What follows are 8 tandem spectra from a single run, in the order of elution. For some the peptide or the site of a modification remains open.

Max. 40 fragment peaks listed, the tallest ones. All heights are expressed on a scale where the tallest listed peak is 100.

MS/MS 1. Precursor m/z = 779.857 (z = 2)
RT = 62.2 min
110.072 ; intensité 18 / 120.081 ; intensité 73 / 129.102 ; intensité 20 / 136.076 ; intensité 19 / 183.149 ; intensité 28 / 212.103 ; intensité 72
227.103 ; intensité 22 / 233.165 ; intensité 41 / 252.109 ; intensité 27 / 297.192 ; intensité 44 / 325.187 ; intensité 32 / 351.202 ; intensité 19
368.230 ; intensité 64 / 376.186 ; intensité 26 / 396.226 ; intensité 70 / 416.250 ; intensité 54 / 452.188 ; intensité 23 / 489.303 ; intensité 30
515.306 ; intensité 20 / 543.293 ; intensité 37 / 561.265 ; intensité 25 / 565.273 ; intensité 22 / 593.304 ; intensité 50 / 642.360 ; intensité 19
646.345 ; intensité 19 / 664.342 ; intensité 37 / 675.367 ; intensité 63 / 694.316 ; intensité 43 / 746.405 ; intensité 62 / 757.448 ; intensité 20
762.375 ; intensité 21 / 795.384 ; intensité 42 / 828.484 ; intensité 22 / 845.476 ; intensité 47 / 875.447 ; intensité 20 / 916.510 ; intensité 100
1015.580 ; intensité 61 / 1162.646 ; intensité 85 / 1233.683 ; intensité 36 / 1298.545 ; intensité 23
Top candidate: LFDDSWMAPSYAR
Confidence: 85%
Peak labels:
110.072 ; intensité 18 <?> / 120.081 ; intensité 73 <imm F> / 129.102 ; intensité 20 <?> / 136.076 ; intensité 19 <imm Y> / 183.149 ; intensité 28 <?> / 212.103 ; intensité 72 <?>
227.103 ; intensité 22 <?> / 233.165 ; intensité 41 <a2> / 252.109 ; intensité 27 <?> / 297.192 ; intensité 44 <?> / 325.187 ; intensité 32 <?> / 351.202 ; intensité 19 <?>
368.230 ; intensité 64 <?> / 376.186 ; intensité 26 <b3> / 396.226 ; intensité 70 <?> / 416.250 ; intensité 54 <?> / 452.188 ; intensité 23 <?> / 489.303 ; intensité 30 <?>
515.306 ; intensité 20 <?> / 543.293 ; intensité 37 <?> / 561.265 ; intensité 25 <?> / 565.273 ; intensité 22 <?> / 593.304 ; intensité 50 <y5> / 642.360 ; intensité 19 <?>
646.345 ; intensité 19 <?> / 664.342 ; intensité 37 <y6> / 675.367 ; intensité 63 <?> / 694.316 ; intensité 43 <?> / 746.405 ; intensité 62 <?> / 757.448 ; intensité 20 <?>
762.375 ; intensité 21 <?> / 795.384 ; intensité 42 <y7> / 828.484 ; intensité 22 <?> / 845.476 ; intensité 47 <?> / 875.447 ; intensité 20 <?> / 916.510 ; intensité 100 <?>
1015.580 ; intensité 61 <?> / 1162.646 ; intensité 85 <?> / 1233.683 ; intensité 36 <?> / 1298.545 ; intensité 23 <y11>

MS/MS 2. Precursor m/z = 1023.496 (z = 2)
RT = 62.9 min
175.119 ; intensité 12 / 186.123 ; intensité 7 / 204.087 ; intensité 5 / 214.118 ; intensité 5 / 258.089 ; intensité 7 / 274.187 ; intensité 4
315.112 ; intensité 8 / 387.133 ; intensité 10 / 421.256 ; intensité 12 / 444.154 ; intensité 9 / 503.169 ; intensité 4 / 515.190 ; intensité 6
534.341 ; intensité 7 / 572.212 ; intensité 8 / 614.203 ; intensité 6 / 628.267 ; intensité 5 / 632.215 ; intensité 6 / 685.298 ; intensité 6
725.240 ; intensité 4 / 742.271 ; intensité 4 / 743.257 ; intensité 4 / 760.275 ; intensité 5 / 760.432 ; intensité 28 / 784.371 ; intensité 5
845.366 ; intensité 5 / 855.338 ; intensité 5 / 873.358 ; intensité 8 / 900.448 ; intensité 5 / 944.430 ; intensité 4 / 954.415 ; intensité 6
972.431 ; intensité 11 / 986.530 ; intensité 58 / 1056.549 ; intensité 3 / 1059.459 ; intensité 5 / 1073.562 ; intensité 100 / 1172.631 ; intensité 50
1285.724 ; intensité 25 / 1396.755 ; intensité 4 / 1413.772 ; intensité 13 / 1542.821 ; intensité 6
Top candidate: GMGPC(cam)EQLVSPEPEIFVR isolated at M+1
Confidence: 99%
Peak labels:
175.119 ; intensité 12 <y1> / 186.123 ; intensité 7 <?> / 204.087 ; intensité 5 <?> / 214.118 ; intensité 5 <?> / 258.089 ; intensité 7 <int. PC(cam)> / 274.187 ; intensité 4 <y2>
315.112 ; intensité 8 <int. GPC(cam)> / 387.133 ; intensité 10 <int. PC(cam)E> / 421.256 ; intensité 12 <y3> / 444.154 ; intensité 9 <int. GPC(cam)E> / 503.169 ; intensité 4 <b5> / 515.190 ; intensité 6 <int. PC(cam)EQ>
534.341 ; intensité 7 <y4> / 572.212 ; intensité 8 <?> / 614.203 ; intensité 6 <b6-H2O> / 628.267 ; intensité 5 <?> / 632.215 ; intensité 6 <b6> / 685.298 ; intensité 6 <?>
725.240 ; intensité 4 <?> / 742.271 ; intensité 4 <b7-H2O> / 743.257 ; intensité 4 <?> / 760.275 ; intensité 5 <b7> / 760.432 ; intensité 28 <y6> / 784.371 ; intensité 5 <?>
845.366 ; intensité 5 <a8> / 855.338 ; intensité 5 <?> / 873.358 ; intensité 8 <b8> / 900.448 ; intensité 5 <y15^2+> / 944.430 ; intensité 4 <a9> / 954.415 ; intensité 6 <b9-H2O>
972.431 ; intensité 11 <b9> / 986.530 ; intensité 58 <y8> / 1056.549 ; intensité 3 <?> / 1059.459 ; intensité 5 <b10> / 1073.562 ; intensité 100 <y9> / 1172.631 ; intensité 50 <y10>
1285.724 ; intensité 25 <y11> / 1396.755 ; intensité 4 <y12-NH3> / 1413.772 ; intensité 13 <y12> / 1542.821 ; intensité 6 <y13>

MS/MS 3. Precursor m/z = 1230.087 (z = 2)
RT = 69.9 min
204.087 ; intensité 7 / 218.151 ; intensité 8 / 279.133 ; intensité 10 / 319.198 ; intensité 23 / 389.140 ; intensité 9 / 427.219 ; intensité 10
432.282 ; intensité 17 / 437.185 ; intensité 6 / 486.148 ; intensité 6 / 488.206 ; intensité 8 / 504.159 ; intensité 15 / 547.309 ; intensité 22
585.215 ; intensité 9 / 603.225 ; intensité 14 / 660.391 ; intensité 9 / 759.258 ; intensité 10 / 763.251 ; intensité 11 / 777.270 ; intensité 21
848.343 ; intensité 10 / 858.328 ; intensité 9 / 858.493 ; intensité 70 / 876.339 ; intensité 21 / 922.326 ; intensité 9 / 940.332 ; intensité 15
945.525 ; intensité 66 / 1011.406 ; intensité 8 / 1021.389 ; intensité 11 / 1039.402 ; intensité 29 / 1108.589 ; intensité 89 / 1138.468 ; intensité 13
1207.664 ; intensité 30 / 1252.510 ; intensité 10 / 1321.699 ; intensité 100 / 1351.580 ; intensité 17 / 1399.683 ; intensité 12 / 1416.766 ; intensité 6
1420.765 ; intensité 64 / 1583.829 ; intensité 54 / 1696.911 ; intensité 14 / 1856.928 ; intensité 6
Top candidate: VSGDEDC(cam)LYVNVYSPTLDLTAK
Confidence: 75%
Peak labels:
204.087 ; intensité 7 <?> / 218.151 ; intensité 8 <y2> / 279.133 ; intensité 10 <?> / 319.198 ; intensité 23 <y3> / 389.140 ; intensité 9 <?> / 427.219 ; intensité 10 <int. PTLD>
432.282 ; intensité 17 <y4> / 437.185 ; intensité 6 <int. C(cam)LY> / 486.148 ; intensité 6 <?> / 488.206 ; intensité 8 <?> / 504.159 ; intensité 15 <?> / 547.309 ; intensité 22 <y5>
585.215 ; intensité 9 <b6-H2O> / 603.225 ; intensité 14 <b6> / 660.391 ; intensité 9 <y6> / 759.258 ; intensité 10 <?> / 763.251 ; intensité 11 <b7> / 777.270 ; intensité 21 <?>
848.343 ; intensité 10 <a8> / 858.328 ; intensité 9 <b8-H2O> / 858.493 ; intensité 70 <y8> / 876.339 ; intensité 21 <b8> / 922.326 ; intensité 9 <?> / 940.332 ; intensité 15 <?>
945.525 ; intensité 66 <y9> / 1011.406 ; intensité 8 <a9> / 1021.389 ; intensité 11 <b9-H2O> / 1039.402 ; intensité 29 <b9> / 1108.589 ; intensité 89 <y10> / 1138.468 ; intensité 13 <b10>
1207.664 ; intensité 30 <y11> / 1252.510 ; intensité 10 <b11> / 1321.699 ; intensité 100 <y12> / 1351.580 ; intensité 17 <b12> / 1399.683 ; intensité 12 <?> / 1416.766 ; intensité 6 <?>
1420.765 ; intensité 64 <y13> / 1583.829 ; intensité 54 <y14> / 1696.911 ; intensité 14 <y15> / 1856.928 ; intensité 6 <y16>

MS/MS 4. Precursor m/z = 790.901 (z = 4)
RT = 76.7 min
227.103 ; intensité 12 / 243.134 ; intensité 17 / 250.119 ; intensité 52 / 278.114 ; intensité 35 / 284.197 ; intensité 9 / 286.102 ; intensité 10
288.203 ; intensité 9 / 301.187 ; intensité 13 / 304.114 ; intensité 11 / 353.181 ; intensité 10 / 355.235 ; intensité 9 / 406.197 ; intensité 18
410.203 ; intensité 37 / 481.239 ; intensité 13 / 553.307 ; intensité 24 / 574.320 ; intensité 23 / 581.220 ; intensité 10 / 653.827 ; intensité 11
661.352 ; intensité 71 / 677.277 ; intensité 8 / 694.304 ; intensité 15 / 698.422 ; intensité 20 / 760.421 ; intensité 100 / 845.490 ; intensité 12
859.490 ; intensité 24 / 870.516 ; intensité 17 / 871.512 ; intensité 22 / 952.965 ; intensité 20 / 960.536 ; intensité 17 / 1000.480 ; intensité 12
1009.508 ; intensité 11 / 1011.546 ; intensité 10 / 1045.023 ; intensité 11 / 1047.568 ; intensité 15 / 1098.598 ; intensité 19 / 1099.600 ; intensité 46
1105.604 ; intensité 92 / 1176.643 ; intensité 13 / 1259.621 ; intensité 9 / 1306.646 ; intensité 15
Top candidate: NYSSELPEPIFSHNVGLDLSTVVSSVSGPK isolated at M+1
Confidence: 85%
Peak labels:
227.103 ; intensité 12 <int. PE> / 243.134 ; intensité 17 <int. EL> / 250.119 ; intensité 52 <a2> / 278.114 ; intensité 35 <b2> / 284.197 ; intensité 9 <?> / 286.102 ; intensité 10 <int. SSE-H2O>
288.203 ; intensité 9 <?> / 301.187 ; intensité 13 <y3> / 304.114 ; intensité 11 <int. SSE> / 353.181 ; intensité 10 <?> / 355.235 ; intensité 9 <?> / 406.197 ; intensité 18 <?>
410.203 ; intensité 37 <?> / 481.239 ; intensité 13 <?> / 553.307 ; intensité 24 <?> / 574.320 ; intensité 23 <y6> / 581.220 ; intensité 10 <b5> / 653.827 ; intensité 11 <?>
661.352 ; intensité 71 <y7> / 677.277 ; intensité 8 <b6-NH3> / 694.304 ; intensité 15 <b6> / 698.422 ; intensité 20 <?> / 760.421 ; intensité 100 <y8> / 845.490 ; intensité 12 <?>
859.490 ; intensité 24 <y9> / 870.516 ; intensité 17 <?> / 871.512 ; intensité 22 <?> / 952.965 ; intensité 20 <?> / 960.536 ; intensité 17 <y10> / 1000.480 ; intensité 12 <b18^2+>
1009.508 ; intensité 11 <?> / 1011.546 ; intensité 10 <?> / 1045.023 ; intensité 11 <?> / 1047.568 ; intensité 15 <y11> / 1098.598 ; intensité 19 <?> / 1099.600 ; intensité 46 <?>
1105.604 ; intensité 92 <?> / 1176.643 ; intensité 13 <?> / 1259.621 ; intensité 9 <?> / 1306.646 ; intensité 15 <?>

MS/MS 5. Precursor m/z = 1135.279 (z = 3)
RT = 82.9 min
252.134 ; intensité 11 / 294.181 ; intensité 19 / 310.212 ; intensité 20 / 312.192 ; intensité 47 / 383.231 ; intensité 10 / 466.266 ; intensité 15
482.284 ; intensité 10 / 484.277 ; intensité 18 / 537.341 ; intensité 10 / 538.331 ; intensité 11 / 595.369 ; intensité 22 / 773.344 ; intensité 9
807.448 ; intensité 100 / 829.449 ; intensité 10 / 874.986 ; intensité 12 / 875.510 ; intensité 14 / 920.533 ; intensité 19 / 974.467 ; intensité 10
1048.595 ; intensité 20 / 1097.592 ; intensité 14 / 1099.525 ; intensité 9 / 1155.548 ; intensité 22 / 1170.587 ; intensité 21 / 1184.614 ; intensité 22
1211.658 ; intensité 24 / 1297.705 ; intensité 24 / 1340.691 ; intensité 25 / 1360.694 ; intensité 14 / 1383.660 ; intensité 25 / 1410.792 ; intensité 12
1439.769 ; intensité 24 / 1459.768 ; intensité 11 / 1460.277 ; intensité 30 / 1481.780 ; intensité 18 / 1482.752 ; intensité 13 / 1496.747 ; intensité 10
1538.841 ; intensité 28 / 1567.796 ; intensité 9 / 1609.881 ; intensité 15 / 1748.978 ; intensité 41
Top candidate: ATPLTPVVQLSMSDNVPLVVEYQIPDLGHLR isolated at M+2
Confidence: 85%
Peak labels:
252.134 ; intensité 11 <b3-H2O> / 294.181 ; intensité 19 <int. TPL-H2O> / 310.212 ; intensité 20 <int. VPL> / 312.192 ; intensité 47 <int. TPL> / 383.231 ; intensité 10 <b4> / 466.266 ; intensité 15 <b5-H2O>
482.284 ; intensité 10 <y4> / 484.277 ; intensité 18 <b5> / 537.341 ; intensité 10 <int. PVVQL> / 538.331 ; intensité 11 <?> / 595.369 ; intensité 22 <y5> / 773.344 ; intensité 9 <?>
807.448 ; intensité 100 <y7> / 829.449 ; intensité 10 <?> / 874.986 ; intensité 12 <y15^2+> / 875.510 ; intensité 14 <?> / 920.533 ; intensité 19 <y8> / 974.467 ; intensité 10 <?>
1048.595 ; intensité 20 <y9> / 1097.592 ; intensité 14 <?> / 1099.525 ; intensité 9 <?> / 1155.548 ; intensité 22 <?> / 1170.587 ; intensité 21 <?> / 1184.614 ; intensité 22 <?>
1211.658 ; intensité 24 <y10> / 1297.705 ; intensité 24 <?> / 1340.691 ; intensité 25 <y11> / 1360.694 ; intensité 14 <?> / 1383.660 ; intensité 25 <?> / 1410.792 ; intensité 12 <?>
1439.769 ; intensité 24 <y12> / 1459.768 ; intensité 11 <y26^2+> / 1460.277 ; intensité 30 <y26^2+ iso1> / 1481.780 ; intensité 18 <?> / 1482.752 ; intensité 13 <?> / 1496.747 ; intensité 10 <?>
1538.841 ; intensité 28 <y13> / 1567.796 ; intensité 9 <?> / 1609.881 ; intensité 15 <?> / 1748.978 ; intensité 41 <y15>

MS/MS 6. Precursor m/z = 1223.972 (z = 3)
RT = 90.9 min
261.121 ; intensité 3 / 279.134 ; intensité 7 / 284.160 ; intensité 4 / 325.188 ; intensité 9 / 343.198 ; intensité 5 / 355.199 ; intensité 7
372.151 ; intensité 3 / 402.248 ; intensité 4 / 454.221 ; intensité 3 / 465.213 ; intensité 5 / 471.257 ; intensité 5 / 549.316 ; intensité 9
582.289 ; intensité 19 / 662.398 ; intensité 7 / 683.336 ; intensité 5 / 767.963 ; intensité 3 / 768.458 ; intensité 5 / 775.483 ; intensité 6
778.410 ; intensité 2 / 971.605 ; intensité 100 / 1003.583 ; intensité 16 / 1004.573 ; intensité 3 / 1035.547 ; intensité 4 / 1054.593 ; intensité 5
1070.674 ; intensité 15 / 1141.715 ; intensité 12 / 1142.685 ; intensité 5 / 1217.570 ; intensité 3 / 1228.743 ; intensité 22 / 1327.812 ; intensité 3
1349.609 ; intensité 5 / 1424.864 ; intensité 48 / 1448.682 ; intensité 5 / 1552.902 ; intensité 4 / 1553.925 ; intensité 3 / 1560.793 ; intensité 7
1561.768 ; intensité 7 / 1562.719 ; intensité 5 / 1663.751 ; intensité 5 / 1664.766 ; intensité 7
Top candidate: LQTIGEDFC(cam)GLDVNTPLGGEQPVSAVPVLLFNIR isolated at M+1
Confidence: 90%
Peak labels:
261.121 ; intensité 3 <?> / 279.134 ; intensité 7 <?> / 284.160 ; intensité 4 <int. PVS> / 325.188 ; intensité 9 <b3-H2O> / 343.198 ; intensité 5 <b3> / 355.199 ; intensité 7 <int. PVSA>
372.151 ; intensité 3 <int. GGEQ> / 402.248 ; intensité 4 <y3> / 454.221 ; intensité 3 <?> / 465.213 ; intensité 5 <?> / 471.257 ; intensité 5 <?> / 549.316 ; intensité 9 <y4>
582.289 ; intensité 19 <int. PLGGEQ> / 662.398 ; intensité 7 <y5> / 683.336 ; intensité 5 <?> / 767.963 ; intensité 3 <y14-H2O^2+> / 768.458 ; intensité 5 <y14-NH3^2+> / 775.483 ; intensité 6 <y6>
778.410 ; intensité 2 <?> / 971.605 ; intensité 100 <y8> / 1003.583 ; intensité 16 <y19^2+> / 1004.573 ; intensité 3 <?> / 1035.547 ; intensité 4 <?> / 1054.593 ; intensité 5 <?>
1070.674 ; intensité 15 <y9> / 1141.715 ; intensité 12 <y10> / 1142.685 ; intensité 5 <?> / 1217.570 ; intensité 3 <?> / 1228.743 ; intensité 22 <y11> / 1327.812 ; intensité 3 <y12>
1349.609 ; intensité 5 <b12> / 1424.864 ; intensité 48 <y13> / 1448.682 ; intensité 5 <b13> / 1552.902 ; intensité 4 <?> / 1553.925 ; intensité 3 <?> / 1560.793 ; intensité 7 <?>
1561.768 ; intensité 7 <?> / 1562.719 ; intensité 5 <b14> / 1663.751 ; intensité 5 <?> / 1664.766 ; intensité 7 <?>

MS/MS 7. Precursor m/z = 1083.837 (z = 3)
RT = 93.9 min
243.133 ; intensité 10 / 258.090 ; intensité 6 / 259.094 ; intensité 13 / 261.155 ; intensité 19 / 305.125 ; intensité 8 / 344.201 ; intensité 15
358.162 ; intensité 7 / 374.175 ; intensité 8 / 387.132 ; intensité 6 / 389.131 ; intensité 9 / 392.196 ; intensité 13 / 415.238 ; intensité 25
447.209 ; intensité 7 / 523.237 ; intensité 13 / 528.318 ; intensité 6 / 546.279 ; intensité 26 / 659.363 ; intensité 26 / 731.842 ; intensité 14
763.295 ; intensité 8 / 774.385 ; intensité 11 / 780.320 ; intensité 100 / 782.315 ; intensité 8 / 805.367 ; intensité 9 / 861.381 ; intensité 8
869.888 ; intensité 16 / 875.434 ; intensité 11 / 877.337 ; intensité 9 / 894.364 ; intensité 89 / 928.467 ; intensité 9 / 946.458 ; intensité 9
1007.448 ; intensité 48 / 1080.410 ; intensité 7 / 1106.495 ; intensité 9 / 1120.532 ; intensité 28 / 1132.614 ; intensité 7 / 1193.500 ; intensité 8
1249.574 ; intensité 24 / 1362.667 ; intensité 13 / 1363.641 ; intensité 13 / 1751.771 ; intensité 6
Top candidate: IVMAMIDTAC(cam)SSTVEEM(ox)LELLNPC(cam)MMNK isolated at M+2
Confidence: 90%
Peak labels:
243.133 ; intensité 10 <int. LE> / 258.090 ; intensité 6 <int. PC(cam)> / 259.094 ; intensité 13 <int. EE> / 261.155 ; intensité 19 <y2> / 305.125 ; intensité 8 <?> / 344.201 ; intensité 15 <b3>
358.162 ; intensité 7 <int. VEE> / 374.175 ; intensité 8 <?> / 387.132 ; intensité 6 <?> / 389.131 ; intensité 9 <int. PC(cam)M> / 392.196 ; intensité 13 <y3> / 415.238 ; intensité 25 <b4>
447.209 ; intensité 7 <int. MAMI> / 523.237 ; intensité 13 <y4> / 528.318 ; intensité 6 <?> / 546.279 ; intensité 26 <b5> / 659.363 ; intensité 26 <b6> / 731.842 ; intensité 14 <?>
763.295 ; intensité 8 <y6-NH3> / 774.385 ; intensité 11 <b7> / 780.320 ; intensité 100 <y6> / 782.315 ; intensité 8 <?> / 805.367 ; intensité 9 <?> / 861.381 ; intensité 8 <?>
869.888 ; intensité 16 <?> / 875.434 ; intensité 11 <b8> / 877.337 ; intensité 9 <y7-NH3> / 894.364 ; intensité 89 <y7> / 928.467 ; intensité 9 <b9-H2O> / 946.458 ; intensité 9 <?>
1007.448 ; intensité 48 <y8> / 1080.410 ; intensité 7 <?> / 1106.495 ; intensité 9 <b10> / 1120.532 ; intensité 28 <y9> / 1132.614 ; intensité 7 <?> / 1193.500 ; intensité 8 <?>
1249.574 ; intensité 24 <y10> / 1362.667 ; intensité 13 <y11> / 1363.641 ; intensité 13 <?> / 1751.771 ; intensité 6 <?>

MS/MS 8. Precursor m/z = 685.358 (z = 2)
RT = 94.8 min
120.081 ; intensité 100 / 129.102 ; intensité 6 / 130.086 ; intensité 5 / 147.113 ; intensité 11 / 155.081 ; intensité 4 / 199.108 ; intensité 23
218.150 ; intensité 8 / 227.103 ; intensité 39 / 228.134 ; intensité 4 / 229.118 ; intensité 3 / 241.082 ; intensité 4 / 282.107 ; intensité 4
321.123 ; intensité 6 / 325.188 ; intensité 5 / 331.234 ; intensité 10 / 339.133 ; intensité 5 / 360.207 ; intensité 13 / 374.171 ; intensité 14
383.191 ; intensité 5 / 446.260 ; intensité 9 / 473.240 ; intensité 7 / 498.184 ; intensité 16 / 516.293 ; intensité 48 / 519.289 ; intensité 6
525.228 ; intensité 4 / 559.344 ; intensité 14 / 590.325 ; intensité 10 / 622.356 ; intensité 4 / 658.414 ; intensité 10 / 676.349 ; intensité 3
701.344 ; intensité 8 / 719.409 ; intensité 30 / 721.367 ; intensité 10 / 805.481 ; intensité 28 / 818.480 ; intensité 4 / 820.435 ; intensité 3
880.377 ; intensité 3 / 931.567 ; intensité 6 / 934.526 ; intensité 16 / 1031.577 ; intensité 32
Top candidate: (fo)-YFPEFVLDLAK
Confidence: 80%
Peak labels:
120.081 ; intensité 100 <imm F> / 129.102 ; intensité 6 <y1-H2O> / 130.086 ; intensité 5 <y1-NH3> / 147.113 ; intensité 11 <y1> / 155.081 ; intensité 4 <?> / 199.108 ; intensité 23 <int. PE-CO>
218.150 ; intensité 8 <y2> / 227.103 ; intensité 39 <int. PE> / 228.134 ; intensité 4 <?> / 229.118 ; intensité 3 <int. LD> / 241.082 ; intensité 4 <?> / 282.107 ; intensité 4 <?>
321.123 ; intensité 6 <b2-H2O> / 325.188 ; intensité 5 <?> / 331.234 ; intensité 10 <y3> / 339.133 ; intensité 5 <b2> / 360.207 ; intensité 13 <?> / 374.171 ; intensité 14 <int. FPE>
383.191 ; intensité 5 <?> / 446.260 ; intensité 9 <y4> / 473.240 ; intensité 7 <int. PEFV> / 498.184 ; intensité 16 <?> / 516.293 ; intensité 48 <y9^2+> / 519.289 ; intensité 6 <?>
525.228 ; intensité 4 <?> / 559.344 ; intensité 14 <y5> / 590.325 ; intensité 10 <?> / 622.356 ; intensité 4 <?> / 658.414 ; intensité 10 <y6> / 676.349 ; intensité 3 <p-H2O^2+>
701.344 ; intensité 8 <?> / 719.409 ; intensité 30 <?> / 721.367 ; intensité 10 <?> / 805.481 ; intensité 28 <y7> / 818.480 ; intensité 4 <?> / 820.435 ; intensité 3 <?>
880.377 ; intensité 3 <?> / 931.567 ; intensité 6 <?> / 934.526 ; intensité 16 <y8> / 1031.577 ; intensité 32 <y9>

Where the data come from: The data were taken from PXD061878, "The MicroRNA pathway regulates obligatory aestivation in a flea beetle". Source organism: Psylliodes chrysocephalus. Sample details: material: whole body, adult females (pool of 4). The proteins had been digested by trypsin. The peptide ions were fragmented by HCD; the mass spectrometer was Q Exactive.